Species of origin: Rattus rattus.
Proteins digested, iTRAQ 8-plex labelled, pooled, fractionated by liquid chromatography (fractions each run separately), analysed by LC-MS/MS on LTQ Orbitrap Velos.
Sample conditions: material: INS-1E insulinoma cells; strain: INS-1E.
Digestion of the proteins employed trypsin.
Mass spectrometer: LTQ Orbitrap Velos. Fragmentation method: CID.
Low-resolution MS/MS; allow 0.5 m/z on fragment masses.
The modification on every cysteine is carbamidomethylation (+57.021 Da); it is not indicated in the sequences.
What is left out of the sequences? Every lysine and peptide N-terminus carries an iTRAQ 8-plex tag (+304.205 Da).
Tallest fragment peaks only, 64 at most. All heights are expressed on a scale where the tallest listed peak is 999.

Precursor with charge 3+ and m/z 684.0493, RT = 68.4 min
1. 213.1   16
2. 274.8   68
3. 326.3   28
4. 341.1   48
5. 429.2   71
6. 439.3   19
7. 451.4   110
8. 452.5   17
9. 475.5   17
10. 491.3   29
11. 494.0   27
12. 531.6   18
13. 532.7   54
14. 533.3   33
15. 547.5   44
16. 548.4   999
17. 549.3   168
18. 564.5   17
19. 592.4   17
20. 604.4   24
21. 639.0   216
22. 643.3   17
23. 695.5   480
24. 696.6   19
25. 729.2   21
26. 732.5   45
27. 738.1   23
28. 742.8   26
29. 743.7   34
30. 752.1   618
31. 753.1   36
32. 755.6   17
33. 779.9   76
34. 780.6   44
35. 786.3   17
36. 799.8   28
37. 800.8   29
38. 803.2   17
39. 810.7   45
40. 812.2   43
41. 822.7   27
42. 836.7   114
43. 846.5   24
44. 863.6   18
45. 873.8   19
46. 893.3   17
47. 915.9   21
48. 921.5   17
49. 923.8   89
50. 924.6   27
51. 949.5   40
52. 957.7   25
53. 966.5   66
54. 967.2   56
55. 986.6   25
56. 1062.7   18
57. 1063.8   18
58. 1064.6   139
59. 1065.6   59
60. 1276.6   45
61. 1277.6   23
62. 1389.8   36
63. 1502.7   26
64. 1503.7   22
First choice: GELQNW(diox)PDLLPK 0.90
Modifications: dioxidation on W6; Elemental formula: C79[13C]14H148N22[15N]2O27; Precursor mass error: -4.7 ppm; Explained intensity: 72%; Bonds covered: 9 of 11; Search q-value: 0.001; Protein match: Transportin-1 (Tnpo1, F1LQP9); Position in protein: 107-118
Annotated peaks:
1. 213.1   16 [?]
2. 274.8   68 [y2++]
3. 326.3   28 [?]
4. 341.1   48 [?]
5. 429.2   71 [?]
6. 439.3   19 [?]
7. 451.4   110 [y1]
8. 452.5   17 [y1 iso1]
9. 475.5   17 [?]
10. 491.3   29 [b2]
11. 494.0   27 [y6++]
12. 531.6   18 [?]
13. 532.7   54 [?]
14. 533.3   33 [?]
15. 547.5   44 [?]
16. 548.4   999 [y2]
17. 549.3   168 [y2 iso1]
18. 564.5   17 [?]
19. 592.4   17 [?]
20. 604.4   24 [b3]
21. 639.0   216 [b8++]
22. 643.3   17 [?]
23. 695.5   480 [b9++]
24. 696.6   19 [?]
25. 729.2   21 [?]
26. 732.5   45 [b4]
27. 738.1   23 [?]
28. 742.8   26 [?]
29. 743.7   34 [?]
30. 752.1   618 [b10++]
31. 753.1   36 [?]
32. 755.6   17 [?]
33. 779.9   76 [?]
34. 780.6   44 [y10++]
35. 786.3   17 [?]
36. 799.8   28 [?]
37. 800.8   29 [?]
38. 803.2   17 [?]
39. 810.7   45 [?]
40. 812.2   43 [?]
41. 822.7   27 [?]
42. 836.7   114 [y11-NH3++]
43. 846.5   24 [b5]
44. 863.6   18 [?]
45. 873.8   19 [?]
46. 893.3   17 [?]
47. 915.9   21 [?]
48. 921.5   17 [?]
49. 923.8   89 [?]
50. 924.6   27 [?]
51. 949.5   40 [?]
52. 957.7   25 [?]
53. 966.5   66 [?]
54. 967.2   56 [?]
55. 986.6   25 [y6]
56. 1062.7   18 [?]
57. 1063.8   18 [?]
58. 1064.6   139 [b6]
59. 1065.6   59 [b6 iso1]
60. 1276.6   45 [b8]
61. 1277.6   23 [b8 iso1]
62. 1389.8   36 [b9]
63. 1502.7   26 [b10]
64. 1503.7   22 [b10 iso1]